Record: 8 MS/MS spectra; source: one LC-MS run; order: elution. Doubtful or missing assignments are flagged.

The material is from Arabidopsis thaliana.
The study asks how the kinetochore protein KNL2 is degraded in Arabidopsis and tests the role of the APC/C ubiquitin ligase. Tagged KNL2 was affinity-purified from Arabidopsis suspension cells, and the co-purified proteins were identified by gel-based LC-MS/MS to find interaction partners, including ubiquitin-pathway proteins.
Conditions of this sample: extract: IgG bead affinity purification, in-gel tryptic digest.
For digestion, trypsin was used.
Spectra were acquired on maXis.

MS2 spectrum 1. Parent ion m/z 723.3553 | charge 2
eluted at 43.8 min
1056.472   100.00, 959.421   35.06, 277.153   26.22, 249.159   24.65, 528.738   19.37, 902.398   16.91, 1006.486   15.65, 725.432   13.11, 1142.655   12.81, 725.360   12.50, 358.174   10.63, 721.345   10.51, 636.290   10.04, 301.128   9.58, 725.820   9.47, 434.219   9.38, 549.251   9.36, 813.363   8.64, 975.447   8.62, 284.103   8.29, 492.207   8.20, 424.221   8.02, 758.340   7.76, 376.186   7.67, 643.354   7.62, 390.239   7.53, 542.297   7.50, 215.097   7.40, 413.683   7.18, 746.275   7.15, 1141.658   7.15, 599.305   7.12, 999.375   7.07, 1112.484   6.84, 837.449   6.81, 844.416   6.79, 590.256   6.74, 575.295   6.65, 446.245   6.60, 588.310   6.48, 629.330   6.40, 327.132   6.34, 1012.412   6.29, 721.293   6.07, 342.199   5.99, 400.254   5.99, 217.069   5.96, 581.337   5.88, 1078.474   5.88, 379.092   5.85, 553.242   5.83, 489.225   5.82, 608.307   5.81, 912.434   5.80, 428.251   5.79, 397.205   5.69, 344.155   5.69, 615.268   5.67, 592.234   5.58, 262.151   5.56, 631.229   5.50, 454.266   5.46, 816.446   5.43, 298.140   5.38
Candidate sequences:
#1 YLIPGGSSGFYER, 90%
Bond coverage: 5 of 12; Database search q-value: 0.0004; Measured neutral mass: 1444.696 Da
Labelled peaks: a2 (249.159), b2 (277.153), b3 (390.239), y10++ (528.738), y6 (758.340), y8 (902.398), y9 (959.421), y10 (1056.472)

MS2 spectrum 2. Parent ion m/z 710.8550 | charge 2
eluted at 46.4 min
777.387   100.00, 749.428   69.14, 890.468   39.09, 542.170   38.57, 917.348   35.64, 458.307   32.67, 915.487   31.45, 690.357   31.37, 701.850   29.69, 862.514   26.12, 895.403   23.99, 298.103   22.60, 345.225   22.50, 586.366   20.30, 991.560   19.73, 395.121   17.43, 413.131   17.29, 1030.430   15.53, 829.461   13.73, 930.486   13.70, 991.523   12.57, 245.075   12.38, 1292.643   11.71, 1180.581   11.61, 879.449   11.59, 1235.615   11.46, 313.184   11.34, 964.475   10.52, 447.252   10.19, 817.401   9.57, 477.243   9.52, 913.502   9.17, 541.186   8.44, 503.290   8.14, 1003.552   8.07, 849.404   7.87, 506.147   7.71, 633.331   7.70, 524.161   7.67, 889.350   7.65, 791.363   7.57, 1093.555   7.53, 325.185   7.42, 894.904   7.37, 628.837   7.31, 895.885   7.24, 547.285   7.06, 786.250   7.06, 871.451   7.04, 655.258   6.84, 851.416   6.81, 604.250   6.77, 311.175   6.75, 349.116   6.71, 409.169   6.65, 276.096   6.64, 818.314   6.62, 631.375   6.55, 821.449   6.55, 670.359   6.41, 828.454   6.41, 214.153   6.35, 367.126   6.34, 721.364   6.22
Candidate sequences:
#1 QGEDELYQLGIR, 99%
Bond coverage: 8 of 11; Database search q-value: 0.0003; Measured neutral mass: 1419.695 Da
Labelled peaks: b3-NH3 (298.103), y3 (345.225), b4-NH3 (413.131), y4 (458.307), b5-H2O (541.186), b5-NH3 (542.170), y5 (586.366), b6-NH3 (655.258), precursor-H2O++ (701.850), y6 (749.428), b7-NH3 (818.314), y7 (862.514), y8 (991.560), y10 (1235.615), y11 (1292.643)

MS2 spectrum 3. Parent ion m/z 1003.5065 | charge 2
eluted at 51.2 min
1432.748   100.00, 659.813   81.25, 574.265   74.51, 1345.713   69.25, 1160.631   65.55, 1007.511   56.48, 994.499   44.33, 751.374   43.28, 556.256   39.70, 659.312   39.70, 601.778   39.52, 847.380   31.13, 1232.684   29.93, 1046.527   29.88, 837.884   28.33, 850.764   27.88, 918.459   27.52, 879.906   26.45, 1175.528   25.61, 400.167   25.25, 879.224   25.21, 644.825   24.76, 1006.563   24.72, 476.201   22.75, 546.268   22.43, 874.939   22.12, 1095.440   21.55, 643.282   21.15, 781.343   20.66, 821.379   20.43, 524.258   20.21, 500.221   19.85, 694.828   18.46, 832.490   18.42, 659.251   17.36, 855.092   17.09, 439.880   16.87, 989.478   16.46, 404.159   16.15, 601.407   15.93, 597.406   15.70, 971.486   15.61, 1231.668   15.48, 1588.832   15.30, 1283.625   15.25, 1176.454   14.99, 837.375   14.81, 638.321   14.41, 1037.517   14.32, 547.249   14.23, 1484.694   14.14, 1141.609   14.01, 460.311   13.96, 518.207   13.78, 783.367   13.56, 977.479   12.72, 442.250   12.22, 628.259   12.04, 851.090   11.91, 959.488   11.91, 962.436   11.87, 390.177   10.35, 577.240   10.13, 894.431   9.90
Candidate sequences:
#1 AVSC(+57.02)GVSNASEIEELSIIK, 99%
Bond coverage: 9 of 18; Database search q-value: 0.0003; Measured neutral mass: 2004.998 Da
Labelled peaks: b4-H2O (400.167), internal VSC(+57.02)G (404.159), y4 (460.311), a6 (546.268), b6-H2O (556.256), b6 (574.265), b7-H2O (643.282), y16++ (874.939), y17++ (918.459), y18-NH3++ (959.488), precursor-H2O++ (994.499), y10 (1160.631), b12 (1175.528), y11 (1231.668), y12 (1345.713), y13 (1432.748), y15 (1588.832)

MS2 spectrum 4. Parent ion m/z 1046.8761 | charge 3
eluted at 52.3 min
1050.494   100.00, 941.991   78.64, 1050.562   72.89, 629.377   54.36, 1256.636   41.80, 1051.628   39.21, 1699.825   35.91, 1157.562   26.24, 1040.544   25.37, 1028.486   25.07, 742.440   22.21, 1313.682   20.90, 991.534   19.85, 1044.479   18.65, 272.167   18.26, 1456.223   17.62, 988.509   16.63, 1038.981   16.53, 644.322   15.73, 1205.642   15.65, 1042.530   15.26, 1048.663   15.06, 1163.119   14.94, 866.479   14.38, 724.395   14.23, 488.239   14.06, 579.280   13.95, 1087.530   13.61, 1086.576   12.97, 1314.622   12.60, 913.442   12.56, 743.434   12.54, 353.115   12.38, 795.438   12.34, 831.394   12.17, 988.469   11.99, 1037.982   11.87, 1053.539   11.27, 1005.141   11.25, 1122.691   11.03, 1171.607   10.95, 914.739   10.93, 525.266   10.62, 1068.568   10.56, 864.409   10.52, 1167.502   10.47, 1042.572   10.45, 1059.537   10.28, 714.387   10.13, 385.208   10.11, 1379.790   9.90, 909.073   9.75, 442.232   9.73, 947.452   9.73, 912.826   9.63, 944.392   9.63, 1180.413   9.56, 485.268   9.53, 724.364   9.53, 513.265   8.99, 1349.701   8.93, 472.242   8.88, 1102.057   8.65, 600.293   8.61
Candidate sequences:
#1 LDNVASESEVIVPGIDKEAIADNSQAAAALK, 90%
Bond coverage: 9 of 30; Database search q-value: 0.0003; Measured neutral mass: 3137.606 Da
Labelled peaks: internal EAIA (385.208), b4 (442.232), a5 (485.268), b5 (513.265), b6 (600.293), y19++ (941.991), y10 (988.509), y20++ (991.534), b20++ (1040.544), y11-NH3 (1042.530), b10 (1044.479), y11 (1059.537), b11 (1157.562), y24++ (1205.642), b12 (1256.636), y26++ (1313.682)

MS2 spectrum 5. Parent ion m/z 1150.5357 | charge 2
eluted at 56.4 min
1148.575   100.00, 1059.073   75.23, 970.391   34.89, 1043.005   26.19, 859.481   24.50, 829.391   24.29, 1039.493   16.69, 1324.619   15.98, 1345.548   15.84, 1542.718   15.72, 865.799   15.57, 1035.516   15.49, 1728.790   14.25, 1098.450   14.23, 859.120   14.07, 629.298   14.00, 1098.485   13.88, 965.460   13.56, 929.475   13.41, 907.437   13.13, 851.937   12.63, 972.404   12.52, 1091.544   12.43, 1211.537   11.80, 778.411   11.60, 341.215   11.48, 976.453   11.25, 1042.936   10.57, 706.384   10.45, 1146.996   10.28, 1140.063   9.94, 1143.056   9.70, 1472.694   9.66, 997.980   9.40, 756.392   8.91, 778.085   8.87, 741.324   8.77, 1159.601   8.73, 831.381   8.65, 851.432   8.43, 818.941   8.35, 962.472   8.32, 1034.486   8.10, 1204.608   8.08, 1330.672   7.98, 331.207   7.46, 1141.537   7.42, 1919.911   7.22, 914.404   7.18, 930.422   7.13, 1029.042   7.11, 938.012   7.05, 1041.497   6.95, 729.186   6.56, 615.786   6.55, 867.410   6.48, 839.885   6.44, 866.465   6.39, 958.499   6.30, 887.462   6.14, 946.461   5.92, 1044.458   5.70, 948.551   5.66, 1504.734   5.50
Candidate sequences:
#1 LGQAAMGEAFLLQGGDC(+57.02)AESFK, 90%
Bond coverage: 10 of 21; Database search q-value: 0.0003; Measured neutral mass: 2299.057 Da
Labelled peaks: b7 (629.298), y6 (741.324), b9 (829.391), y17++ (930.422), y9 (970.391), b10 (976.453), y10 (1098.450), precursor-H2O++ (1141.537), y11 (1211.537), y12 (1324.619), b13 (1330.672), y14 (1542.718), y16 (1728.790)

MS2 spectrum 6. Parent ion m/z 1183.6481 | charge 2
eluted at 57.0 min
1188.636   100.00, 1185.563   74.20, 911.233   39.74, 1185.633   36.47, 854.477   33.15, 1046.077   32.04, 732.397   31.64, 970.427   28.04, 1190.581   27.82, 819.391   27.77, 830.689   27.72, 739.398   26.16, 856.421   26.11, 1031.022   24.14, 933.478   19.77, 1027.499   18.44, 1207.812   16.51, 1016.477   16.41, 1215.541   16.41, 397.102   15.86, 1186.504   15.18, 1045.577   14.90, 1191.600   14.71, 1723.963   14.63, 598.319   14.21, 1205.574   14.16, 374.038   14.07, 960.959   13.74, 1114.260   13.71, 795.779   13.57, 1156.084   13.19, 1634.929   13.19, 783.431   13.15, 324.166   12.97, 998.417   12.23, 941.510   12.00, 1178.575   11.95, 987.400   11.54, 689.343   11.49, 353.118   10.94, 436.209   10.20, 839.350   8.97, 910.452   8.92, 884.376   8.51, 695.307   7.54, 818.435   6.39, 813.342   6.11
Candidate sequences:
#1 YIPASISPENTLLIAGKPNPSIA, 60%
Measured neutral mass: 2365.282 Da
Labelled peaks: y6 (598.319), b7 (732.397), y8 (783.431), y9 (854.477), y21++ (1045.577), y21++ 13C (1046.077), y16 (1634.929)

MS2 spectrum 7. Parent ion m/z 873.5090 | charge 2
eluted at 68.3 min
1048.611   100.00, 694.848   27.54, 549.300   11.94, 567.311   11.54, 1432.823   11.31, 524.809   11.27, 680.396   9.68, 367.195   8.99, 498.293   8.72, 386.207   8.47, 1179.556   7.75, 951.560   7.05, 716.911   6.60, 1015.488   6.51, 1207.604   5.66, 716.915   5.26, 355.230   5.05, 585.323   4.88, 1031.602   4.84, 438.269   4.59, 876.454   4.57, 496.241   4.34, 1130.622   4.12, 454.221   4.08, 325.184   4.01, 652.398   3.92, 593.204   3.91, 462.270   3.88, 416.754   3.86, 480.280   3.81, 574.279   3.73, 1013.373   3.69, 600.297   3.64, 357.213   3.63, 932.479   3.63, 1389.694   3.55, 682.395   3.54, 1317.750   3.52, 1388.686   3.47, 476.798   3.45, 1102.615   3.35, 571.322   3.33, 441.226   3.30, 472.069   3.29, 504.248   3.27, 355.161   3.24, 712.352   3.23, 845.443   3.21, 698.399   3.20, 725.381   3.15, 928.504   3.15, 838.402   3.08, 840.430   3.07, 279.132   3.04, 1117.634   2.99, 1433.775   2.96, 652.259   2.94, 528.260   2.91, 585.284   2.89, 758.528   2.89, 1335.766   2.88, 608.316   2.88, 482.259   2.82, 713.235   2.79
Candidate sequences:
#1 LSIPSSIPPPLENLLR, 90%
Bond coverage: 6 of 15; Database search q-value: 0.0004; Measured neutral mass: 1745.003 Da
Labelled peaks: b5-H2O (480.280), internal PSSIP (482.259), b5 (498.293), y9++ (524.809), b6-H2O (567.311), b6 (585.323), b7-H2O (680.396), b7 (698.399), y13++ (716.911), y8 (951.560), y9 (1048.611), y12-H2O (1317.750), y12 (1335.766), y13 (1432.823)

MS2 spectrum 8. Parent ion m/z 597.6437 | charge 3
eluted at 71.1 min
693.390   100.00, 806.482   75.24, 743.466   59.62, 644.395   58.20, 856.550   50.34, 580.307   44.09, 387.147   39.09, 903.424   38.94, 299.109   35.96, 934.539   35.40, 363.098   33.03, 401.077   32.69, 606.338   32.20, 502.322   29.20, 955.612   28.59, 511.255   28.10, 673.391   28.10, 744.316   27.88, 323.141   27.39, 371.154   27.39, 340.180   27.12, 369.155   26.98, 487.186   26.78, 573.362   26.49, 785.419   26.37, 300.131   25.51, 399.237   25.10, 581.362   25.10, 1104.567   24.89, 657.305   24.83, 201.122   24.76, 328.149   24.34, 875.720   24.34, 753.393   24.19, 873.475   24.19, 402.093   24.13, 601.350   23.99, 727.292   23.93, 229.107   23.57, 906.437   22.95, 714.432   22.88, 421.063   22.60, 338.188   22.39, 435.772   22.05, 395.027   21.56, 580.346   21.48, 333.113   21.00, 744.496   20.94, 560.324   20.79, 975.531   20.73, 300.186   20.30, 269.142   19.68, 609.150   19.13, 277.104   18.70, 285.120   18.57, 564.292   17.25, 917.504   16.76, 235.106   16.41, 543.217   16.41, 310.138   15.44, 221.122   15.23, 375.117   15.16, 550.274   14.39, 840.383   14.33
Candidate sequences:
#1 AEADEEVLQILELYR, 99%
Bond coverage: 7 of 14; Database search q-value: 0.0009; Measured neutral mass: 1789.909 Da
Labelled peaks: y2 (338.188), b4 (387.147), y4 (580.307), y5 (693.390), b7 (744.316), y6 (806.482), y7-NH3 (917.504), y7 (934.539)